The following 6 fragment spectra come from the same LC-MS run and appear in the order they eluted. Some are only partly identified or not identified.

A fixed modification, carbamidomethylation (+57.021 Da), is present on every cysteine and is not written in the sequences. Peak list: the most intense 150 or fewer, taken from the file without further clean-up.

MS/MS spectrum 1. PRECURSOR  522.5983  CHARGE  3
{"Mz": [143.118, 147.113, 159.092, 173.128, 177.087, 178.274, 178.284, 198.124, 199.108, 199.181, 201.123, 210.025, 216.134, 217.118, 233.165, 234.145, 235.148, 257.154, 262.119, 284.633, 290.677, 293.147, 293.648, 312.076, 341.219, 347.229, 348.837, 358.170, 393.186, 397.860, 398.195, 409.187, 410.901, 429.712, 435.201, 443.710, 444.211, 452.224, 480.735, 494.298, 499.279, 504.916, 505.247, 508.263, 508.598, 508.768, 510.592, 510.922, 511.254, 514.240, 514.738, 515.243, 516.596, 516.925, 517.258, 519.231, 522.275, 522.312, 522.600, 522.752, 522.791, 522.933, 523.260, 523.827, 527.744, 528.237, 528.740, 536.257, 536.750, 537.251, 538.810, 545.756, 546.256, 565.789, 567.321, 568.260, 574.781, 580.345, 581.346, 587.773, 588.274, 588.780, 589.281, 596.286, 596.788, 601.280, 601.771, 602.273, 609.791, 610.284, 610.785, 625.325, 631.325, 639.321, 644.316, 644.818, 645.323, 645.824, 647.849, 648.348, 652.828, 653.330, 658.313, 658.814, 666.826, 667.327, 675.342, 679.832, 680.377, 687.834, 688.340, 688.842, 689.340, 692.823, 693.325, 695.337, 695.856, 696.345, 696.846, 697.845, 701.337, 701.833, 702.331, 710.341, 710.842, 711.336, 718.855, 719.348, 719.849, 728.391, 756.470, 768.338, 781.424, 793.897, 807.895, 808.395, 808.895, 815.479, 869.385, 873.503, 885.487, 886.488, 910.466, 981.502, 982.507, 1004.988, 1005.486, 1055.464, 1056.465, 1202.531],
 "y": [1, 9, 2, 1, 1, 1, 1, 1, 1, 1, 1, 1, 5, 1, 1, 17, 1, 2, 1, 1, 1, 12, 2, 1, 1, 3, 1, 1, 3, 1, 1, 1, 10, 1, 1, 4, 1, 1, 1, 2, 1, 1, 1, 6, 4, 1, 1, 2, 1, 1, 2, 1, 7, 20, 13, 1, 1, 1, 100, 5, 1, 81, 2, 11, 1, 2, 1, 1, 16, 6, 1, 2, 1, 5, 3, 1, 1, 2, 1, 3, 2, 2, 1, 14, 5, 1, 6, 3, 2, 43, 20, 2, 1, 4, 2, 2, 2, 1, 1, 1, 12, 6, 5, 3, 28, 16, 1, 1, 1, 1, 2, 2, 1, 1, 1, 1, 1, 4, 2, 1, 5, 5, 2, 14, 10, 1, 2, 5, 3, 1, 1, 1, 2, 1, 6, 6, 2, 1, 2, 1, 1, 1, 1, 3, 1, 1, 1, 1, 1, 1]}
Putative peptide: (+43.01)-NRRDAETWFLSK (0.50); else something else (0.50)
Measured neutral mass: 1564.773 Da
What each peak is:
y1 147.113
imm(W) 159.092
int(LS-CO) 173.128
int(LS) 201.123
y2-H2O 216.134
y2-NH3 217.118
y2 234.145
y2 M+1 235.148
b4-NH3²⁺ 284.633
b4²⁺ 293.147
b4²⁺ M+1 293.648
y3 347.229
b6²⁺ 393.186
b7-NH3²⁺ 435.201
b7²⁺ 443.710
b7²⁺ M+1 444.211
y4 494.298
precursor-H2O³⁺ 516.596
precursor-NH3³⁺ 516.925
precursor-NH3³⁺ M+1 517.258
precursor³⁺ 522.600
precursor³⁺ M+1 522.933
b8-H2O²⁺ 527.744
b8-NH3²⁺ 528.237
b8-NH3²⁺ M+1 528.740
b8²⁺ 536.750
b8²⁺ M+1 537.251
b4-NH3 568.260
b9-H2O²⁺ 601.280
b9-NH3²⁺ 601.771
b9-NH3²⁺ M+1 602.273
b9²⁺ 610.284
b9²⁺ M+1 610.785
b10-NH3²⁺ 658.313
b10-NH3²⁺ M+1 658.814
b10²⁺ 666.826
b10²⁺ M+1 667.327
y5 680.377
b11-H2O²⁺ 701.337
b11-NH3²⁺ 701.833
b11-NH3²⁺ M+1 702.331
b11²⁺ 710.341
b11²⁺ M+1 710.842
b6-NH3 768.338
y6 781.424
b7-NH3 869.385
y7 910.466
y8 981.502
y8 M+1 982.507
b8-NH3 1055.464
b8-NH3 M+1 1056.465
b9-NH3 1202.531

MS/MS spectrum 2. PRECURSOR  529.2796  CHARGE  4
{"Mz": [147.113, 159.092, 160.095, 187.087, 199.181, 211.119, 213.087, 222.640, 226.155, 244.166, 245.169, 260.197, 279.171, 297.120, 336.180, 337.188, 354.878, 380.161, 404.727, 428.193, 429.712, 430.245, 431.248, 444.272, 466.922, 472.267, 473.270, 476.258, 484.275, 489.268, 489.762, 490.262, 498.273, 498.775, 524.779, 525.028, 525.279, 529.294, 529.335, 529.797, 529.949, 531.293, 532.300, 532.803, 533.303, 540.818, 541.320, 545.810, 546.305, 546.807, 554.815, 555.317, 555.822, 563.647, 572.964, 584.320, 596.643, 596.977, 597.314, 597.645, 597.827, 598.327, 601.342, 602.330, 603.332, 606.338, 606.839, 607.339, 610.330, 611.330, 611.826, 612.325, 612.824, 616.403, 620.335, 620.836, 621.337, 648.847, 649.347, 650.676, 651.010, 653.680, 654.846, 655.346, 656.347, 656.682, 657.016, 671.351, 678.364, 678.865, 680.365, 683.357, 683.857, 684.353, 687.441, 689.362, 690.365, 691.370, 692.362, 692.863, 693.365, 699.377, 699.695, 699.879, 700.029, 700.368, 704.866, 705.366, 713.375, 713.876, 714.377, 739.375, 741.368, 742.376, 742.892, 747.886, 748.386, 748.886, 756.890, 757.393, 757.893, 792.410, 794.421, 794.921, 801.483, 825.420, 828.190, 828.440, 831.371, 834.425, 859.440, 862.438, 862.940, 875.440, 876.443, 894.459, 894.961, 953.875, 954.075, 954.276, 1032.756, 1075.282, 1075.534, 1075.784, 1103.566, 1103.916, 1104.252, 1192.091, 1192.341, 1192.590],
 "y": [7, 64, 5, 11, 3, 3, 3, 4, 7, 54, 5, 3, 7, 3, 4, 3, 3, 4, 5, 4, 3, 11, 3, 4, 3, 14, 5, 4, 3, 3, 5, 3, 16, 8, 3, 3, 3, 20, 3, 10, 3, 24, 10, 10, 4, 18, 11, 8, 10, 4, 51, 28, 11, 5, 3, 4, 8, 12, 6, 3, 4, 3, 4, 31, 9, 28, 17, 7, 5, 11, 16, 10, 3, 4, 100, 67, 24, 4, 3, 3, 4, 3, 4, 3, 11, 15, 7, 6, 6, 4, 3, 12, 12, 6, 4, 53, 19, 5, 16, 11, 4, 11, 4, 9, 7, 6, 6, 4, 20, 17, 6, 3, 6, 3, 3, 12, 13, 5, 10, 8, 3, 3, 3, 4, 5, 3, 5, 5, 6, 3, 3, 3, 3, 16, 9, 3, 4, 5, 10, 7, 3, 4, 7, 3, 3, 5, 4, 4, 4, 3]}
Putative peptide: QIRPDRQTLMWSATWPK (0.99)
Calculated mass: 2113.0891 Da
Measured neutral mass: 2113.089 Da
Specificity: one end was not made by the enzyme
What each peak is:
y1 147.113
imm(W) 159.092
imm(W) M+1 160.095
int(PD) 213.087
y2-H2O 226.155
y2 244.166
y2 M+1 245.169
y6-H2O²⁺ 336.180
y7-NH3²⁺ 429.712
y3 430.245
y3 M+1 431.248
b8-H2O²⁺ 489.268
b8-NH3²⁺ 489.762
b8-NH3²⁺ M+1 490.262
b8²⁺ 498.273
b8²⁺ M+1 498.775
precursor-H2O⁴⁺ 524.779
precursor-NH3⁴⁺ 525.028
precursor-NH3⁴⁺ M+1 525.279
y4 531.293
y4 M+1 532.300
y4 M+2 533.303
b9-H2O²⁺ 545.810
b9-NH3²⁺ 546.305
b9-NH3²⁺ M+1 546.807
b9²⁺ 554.815
b9²⁺ M+1 555.317
b9²⁺ M+2 555.822
y5-H2O 584.320
y5 602.330
y5 M+1 603.332
b5 610.330
b10-H2O²⁺ 611.330
b10-NH3²⁺ 611.826
b10-NH3²⁺ M+1 612.325
b10-NH3²⁺ M+2 612.824
b10²⁺ 620.335
b10²⁺ M+1 620.836
b10²⁺ M+2 621.337
y6-H2O 671.351
y6 689.362
y6 M+1 690.365
y6 M+2 691.370
b11-NH3²⁺ 704.866
precursor³⁺ 705.366
b11²⁺ 713.375
b11²⁺ M+1 713.876
b11²⁺ M+2 714.377
b12-H2O²⁺ 747.886
b12-H2O²⁺ M+1 748.386
b12-H2O²⁺ M+2 748.886
b12²⁺ 756.890
b12²⁺ M+1 757.393
b12²⁺ M+2 757.893
b13²⁺ 792.410
b14-NH3²⁺ 834.425
y7 875.440
y7 M+1 876.443

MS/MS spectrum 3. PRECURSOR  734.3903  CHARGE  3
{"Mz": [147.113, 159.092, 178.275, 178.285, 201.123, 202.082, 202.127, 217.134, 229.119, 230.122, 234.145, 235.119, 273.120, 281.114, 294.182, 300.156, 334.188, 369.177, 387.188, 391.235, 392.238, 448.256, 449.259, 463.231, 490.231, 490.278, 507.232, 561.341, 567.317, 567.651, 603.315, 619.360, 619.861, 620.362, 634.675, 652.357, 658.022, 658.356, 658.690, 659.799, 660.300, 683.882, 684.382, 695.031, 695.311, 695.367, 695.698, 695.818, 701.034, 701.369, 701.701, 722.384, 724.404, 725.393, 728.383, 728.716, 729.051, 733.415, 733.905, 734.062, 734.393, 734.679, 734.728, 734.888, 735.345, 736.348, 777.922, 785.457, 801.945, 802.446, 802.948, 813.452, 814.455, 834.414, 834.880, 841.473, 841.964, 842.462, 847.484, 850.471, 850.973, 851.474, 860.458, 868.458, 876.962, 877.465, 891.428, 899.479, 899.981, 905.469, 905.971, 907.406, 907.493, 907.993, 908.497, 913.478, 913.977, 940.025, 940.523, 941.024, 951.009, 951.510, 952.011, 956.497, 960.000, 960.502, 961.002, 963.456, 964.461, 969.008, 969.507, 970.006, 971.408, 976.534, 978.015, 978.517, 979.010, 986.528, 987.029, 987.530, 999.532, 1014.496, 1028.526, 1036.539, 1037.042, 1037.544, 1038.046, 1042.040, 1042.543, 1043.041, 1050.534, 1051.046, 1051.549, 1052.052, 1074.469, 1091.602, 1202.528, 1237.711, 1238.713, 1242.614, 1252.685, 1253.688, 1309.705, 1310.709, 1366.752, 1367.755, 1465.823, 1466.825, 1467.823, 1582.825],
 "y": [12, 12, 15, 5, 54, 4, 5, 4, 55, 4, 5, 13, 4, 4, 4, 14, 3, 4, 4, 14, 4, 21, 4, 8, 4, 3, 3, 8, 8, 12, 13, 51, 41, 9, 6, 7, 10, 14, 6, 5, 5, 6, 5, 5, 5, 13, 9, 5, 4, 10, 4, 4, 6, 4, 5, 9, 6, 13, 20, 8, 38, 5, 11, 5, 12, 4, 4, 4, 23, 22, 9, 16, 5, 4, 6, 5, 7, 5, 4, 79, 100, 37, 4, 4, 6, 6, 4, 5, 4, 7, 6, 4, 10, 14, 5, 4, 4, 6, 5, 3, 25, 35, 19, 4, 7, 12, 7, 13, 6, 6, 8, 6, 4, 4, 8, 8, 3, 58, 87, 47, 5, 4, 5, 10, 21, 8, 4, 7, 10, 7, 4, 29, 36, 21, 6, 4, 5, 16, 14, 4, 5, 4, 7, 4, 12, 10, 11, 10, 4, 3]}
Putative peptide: VEASNPHVEPRFLYLGPFK at M+1 (0.99)
Calculated mass: 2199.1477 Da
Source protein: Cadherin-6 (Cdh6, P97326)
Position in protein: 347-365
Measured neutral mass: 2200.149 Da (M+1 peak)
What each peak is:
y1 147.113
a2 201.123
int(SN) 202.082
a2 M+1 202.127
b2 229.119
b2 M+1 230.122
int(PH) 235.119
int(ASN) 273.120
y2 294.182
b3 300.156
int(PHV) 334.188
b4-H2O 369.177
b4 387.188
y3 391.235
y3 M+1 392.238
y4 448.256
y4 M+1 449.259
int(PHVE) 463.231
y5 561.341
y10²⁺ 619.360
y10²⁺ M+1 619.861
y10²⁺ M+2 620.362
y17³⁺ 658.022
y17³⁺ M+1 658.356
y17³⁺ M+2 658.690
y11²⁺ 683.882
y11²⁺ M+1 684.382
y18³⁺ 701.034
y18³⁺ M+1 701.369
y18³⁺ M+2 701.701
y6 724.404
precursor-NH3³⁺ 728.383
precursor-NH3³⁺ M+1 728.716
precursor-NH3³⁺ M+2 729.051
precursor³⁺ 734.062
precursor³⁺ M+1 734.393
precursor³⁺ M+2 734.728
y13²⁺ 801.945
y13²⁺ M+1 802.446
y13²⁺ M+2 802.948
b8 834.414
y14-H2O²⁺ 841.473
y14-NH3²⁺ 841.964
y14-NH3²⁺ M+1 842.462
y14²⁺ 850.471
y14²⁺ M+1 850.973
y14²⁺ M+2 851.474
b15²⁺ 876.962
b15²⁺ M+1 877.465
b16²⁺ 905.469
b16²⁺ M+1 905.971
y15²⁺ 907.493
y15²⁺ M+1 907.993
y15²⁺ M+2 908.497
y16²⁺ 951.009
y16²⁺ M+1 951.510
y16²⁺ M+2 952.011
b9 963.456
b9 M+1 964.461
y17-NH3²⁺ 978.015
y17-NH3²⁺ M+1 978.517
y17-NH3²⁺ M+2 979.010
y17²⁺ 986.528
y17²⁺ M+1 987.029
y17²⁺ M+2 987.530
y18-H2O²⁺ 1042.040
y18-NH3²⁺ 1042.543
y18-NH3²⁺ M+1 1043.041
y18²⁺ 1051.046
y18²⁺ M+1 1051.549
y18²⁺ M+2 1052.052
y10 1237.711
y10 M+1 1238.713
y11 1366.752
y11 M+1 1367.755
y12 1465.823
y12 M+1 1466.825
y12 M+2 1467.823

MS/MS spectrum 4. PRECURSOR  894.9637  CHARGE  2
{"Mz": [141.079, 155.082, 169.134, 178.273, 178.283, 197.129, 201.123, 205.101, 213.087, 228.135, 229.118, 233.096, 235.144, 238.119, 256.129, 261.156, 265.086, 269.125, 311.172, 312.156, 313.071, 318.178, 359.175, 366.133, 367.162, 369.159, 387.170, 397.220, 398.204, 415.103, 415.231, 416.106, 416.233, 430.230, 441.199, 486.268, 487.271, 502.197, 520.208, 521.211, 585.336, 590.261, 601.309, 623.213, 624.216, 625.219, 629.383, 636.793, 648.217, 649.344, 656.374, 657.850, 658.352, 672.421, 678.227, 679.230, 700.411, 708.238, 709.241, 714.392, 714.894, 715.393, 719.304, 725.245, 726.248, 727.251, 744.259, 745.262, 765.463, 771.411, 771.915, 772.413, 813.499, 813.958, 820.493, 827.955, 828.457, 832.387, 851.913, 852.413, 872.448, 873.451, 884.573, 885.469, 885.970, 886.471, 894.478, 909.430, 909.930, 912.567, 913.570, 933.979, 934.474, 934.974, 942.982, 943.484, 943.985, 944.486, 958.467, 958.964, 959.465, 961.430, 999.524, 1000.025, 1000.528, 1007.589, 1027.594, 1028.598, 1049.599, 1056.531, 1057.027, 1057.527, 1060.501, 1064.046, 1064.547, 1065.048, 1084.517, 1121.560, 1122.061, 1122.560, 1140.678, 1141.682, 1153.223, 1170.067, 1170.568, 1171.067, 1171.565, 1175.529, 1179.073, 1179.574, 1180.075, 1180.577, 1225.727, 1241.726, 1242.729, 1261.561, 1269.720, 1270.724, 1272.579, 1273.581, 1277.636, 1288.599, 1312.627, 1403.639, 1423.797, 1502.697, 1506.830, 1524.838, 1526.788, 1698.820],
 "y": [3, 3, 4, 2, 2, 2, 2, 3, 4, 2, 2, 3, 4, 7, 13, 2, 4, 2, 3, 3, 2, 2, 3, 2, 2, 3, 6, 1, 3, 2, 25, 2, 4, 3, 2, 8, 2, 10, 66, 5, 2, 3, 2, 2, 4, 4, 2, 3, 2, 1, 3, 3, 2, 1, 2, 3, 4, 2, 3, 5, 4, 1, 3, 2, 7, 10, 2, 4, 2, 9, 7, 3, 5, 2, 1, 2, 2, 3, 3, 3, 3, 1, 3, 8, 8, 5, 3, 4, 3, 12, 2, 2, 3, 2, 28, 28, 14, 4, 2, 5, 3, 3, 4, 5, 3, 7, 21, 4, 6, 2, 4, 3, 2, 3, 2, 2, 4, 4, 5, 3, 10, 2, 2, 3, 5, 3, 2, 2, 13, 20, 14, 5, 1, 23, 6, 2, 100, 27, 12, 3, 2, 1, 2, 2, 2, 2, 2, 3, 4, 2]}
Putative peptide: YVPRAILVDLEPGTMD (0.99)
Calculated mass: 1787.9128 Da
Measured neutral mass: 1787.913 Da
Specificity: one end was not made by the enzyme
What each peak is:
int(PG) 155.082
int(VP-CO) 169.134
int(VP) 197.129
int(DL-CO) 201.123
int(TM-CO) 205.101
int(DL) 229.118
int(TM) 233.096
a2 235.144
int(PGT-H2O) 238.119
int(PGT) 256.129
y2 265.086
y3 366.133
int(PGTM) 387.170
y5-H2O 502.197
y5 520.208
y5 M+1 521.211
a6 672.421
b6 700.411
b7 813.499
a8 884.573
b8 912.567
b8 M+1 913.570
b9 1027.594
b9 M+1 1028.598
b10 1140.678
b10 M+1 1141.682
a11 1241.726
a11 M+1 1242.729
b11 1269.720
b11 M+1 1270.724
b13 1423.797
b14-H2O 1506.830
b14 1524.838
y14 1526.788

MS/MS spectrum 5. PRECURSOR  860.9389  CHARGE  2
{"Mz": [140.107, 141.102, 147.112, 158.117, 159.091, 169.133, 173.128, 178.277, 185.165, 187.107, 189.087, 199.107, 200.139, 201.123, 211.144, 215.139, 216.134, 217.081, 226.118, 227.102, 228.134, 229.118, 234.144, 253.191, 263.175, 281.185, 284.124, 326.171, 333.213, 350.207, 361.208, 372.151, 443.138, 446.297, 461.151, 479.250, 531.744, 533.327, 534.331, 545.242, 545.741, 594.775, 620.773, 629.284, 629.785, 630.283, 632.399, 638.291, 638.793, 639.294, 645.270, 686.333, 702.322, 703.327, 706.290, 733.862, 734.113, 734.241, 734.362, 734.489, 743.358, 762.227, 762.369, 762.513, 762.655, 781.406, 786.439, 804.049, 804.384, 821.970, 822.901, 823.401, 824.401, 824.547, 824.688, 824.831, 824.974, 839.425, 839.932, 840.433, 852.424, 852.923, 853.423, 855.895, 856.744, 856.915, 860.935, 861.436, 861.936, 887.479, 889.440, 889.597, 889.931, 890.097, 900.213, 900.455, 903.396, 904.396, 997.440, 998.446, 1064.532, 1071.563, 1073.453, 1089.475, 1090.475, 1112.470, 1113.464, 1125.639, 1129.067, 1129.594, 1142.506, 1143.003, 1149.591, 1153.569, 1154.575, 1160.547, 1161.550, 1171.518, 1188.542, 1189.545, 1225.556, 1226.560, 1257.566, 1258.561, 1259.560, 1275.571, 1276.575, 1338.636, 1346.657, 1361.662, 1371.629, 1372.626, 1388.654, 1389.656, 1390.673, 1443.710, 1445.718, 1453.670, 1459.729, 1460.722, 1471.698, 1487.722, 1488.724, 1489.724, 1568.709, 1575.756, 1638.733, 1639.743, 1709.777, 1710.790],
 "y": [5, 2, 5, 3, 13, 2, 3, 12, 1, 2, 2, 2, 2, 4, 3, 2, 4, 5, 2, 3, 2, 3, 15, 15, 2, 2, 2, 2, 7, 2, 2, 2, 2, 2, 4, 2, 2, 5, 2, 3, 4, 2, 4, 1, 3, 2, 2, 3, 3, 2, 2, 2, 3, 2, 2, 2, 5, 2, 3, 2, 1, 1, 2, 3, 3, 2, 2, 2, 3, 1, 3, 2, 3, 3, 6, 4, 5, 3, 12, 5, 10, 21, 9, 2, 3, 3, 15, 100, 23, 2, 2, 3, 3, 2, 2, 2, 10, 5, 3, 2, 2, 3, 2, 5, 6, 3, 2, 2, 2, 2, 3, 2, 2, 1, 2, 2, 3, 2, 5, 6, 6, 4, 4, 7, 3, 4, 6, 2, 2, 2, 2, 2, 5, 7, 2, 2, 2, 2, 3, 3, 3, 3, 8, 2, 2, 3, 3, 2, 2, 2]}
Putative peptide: unknown
Measured neutral mass: 1719.863 Da

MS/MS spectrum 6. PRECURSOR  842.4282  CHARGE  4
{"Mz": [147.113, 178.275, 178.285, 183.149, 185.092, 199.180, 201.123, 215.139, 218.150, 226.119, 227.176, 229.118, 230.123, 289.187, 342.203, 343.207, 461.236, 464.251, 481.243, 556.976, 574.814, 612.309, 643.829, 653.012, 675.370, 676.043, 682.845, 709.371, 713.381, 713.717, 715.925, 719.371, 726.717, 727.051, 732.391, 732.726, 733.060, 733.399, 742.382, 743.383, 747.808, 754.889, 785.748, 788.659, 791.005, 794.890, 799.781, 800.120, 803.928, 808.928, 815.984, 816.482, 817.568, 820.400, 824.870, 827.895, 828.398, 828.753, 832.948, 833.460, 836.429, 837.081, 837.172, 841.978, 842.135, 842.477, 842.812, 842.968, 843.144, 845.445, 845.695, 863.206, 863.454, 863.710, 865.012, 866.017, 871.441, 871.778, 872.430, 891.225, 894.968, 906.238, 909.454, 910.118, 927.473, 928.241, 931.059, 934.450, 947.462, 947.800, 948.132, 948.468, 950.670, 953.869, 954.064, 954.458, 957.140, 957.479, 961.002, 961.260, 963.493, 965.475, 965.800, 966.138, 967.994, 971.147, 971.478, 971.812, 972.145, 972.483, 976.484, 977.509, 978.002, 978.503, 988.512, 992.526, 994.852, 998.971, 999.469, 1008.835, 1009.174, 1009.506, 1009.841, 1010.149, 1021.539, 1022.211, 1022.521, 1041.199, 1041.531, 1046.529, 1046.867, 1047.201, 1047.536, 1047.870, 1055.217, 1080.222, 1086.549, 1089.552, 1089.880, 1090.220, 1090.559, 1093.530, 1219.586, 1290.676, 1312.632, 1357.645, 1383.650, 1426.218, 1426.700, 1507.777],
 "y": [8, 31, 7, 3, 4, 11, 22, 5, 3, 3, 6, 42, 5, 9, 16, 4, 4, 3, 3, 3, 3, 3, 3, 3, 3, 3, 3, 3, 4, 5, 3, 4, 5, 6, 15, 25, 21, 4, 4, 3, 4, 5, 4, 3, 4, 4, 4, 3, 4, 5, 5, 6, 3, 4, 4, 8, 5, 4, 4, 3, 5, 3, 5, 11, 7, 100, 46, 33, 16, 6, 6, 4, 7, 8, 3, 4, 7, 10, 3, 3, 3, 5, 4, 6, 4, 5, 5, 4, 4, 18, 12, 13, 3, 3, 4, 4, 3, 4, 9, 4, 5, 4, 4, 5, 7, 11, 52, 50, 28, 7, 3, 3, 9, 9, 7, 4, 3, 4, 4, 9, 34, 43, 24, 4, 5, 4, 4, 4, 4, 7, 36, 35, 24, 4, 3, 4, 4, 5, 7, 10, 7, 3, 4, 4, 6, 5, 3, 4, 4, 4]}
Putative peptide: VEIIANDQGNRTTPSYVAFTDTERLIGDAAK at M+1 (0.25); else VEIIANDQGNRTTPSYVAFTDTER(+0.98)LIGDAAK (0.20); else something else (0.55)
Either deamidation, or the instrument picked a heavier isotope.
Measured neutral mass: 3365.684 Da (M+1 peak)
What each peak is under the best match:
y1 147.113
a2 201.123
y2 218.150
b2 229.118
b2 M+1 230.123
y3 289.187
b3 342.203
b3 M+1 343.207
y5 461.236
int(YVAF) 481.243
y20³⁺ 719.371
y15²⁺ 803.928
b16-H2O²⁺ 871.441
y25³⁺ 909.454
y26³⁺ 947.462
y26³⁺ M+1 947.800
y26³⁺ M+2 948.132
y26³⁺ M+3 948.468
y27³⁺ 971.147
y27³⁺ M+1 971.478
y27³⁺ M+2 971.812
y27³⁺ M+3 972.145
y18²⁺ 977.509
y28³⁺ 1008.835
y28³⁺ M+1 1009.174
y28³⁺ M+2 1009.506
y28³⁺ M+3 1009.841
y29³⁺ 1046.529
y29³⁺ M+1 1046.867
y29³⁺ M+2 1047.201
y29³⁺ M+3 1047.536
b20²⁺ 1089.552
y14 1507.777

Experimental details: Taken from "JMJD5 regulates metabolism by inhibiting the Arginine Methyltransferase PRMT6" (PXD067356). Organisms in this study: Homo sapiens and Mus musculus. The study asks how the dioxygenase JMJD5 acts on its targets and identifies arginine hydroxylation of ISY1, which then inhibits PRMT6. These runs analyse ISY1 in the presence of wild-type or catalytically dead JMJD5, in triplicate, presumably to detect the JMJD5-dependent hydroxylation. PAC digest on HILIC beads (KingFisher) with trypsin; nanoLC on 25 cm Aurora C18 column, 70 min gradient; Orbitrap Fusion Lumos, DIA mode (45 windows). Sample details: genotype: JMJD5 catalytically dead mutant. Protease used: trypsin. Instrument: Orbitrap Fusion Lumos, HCD.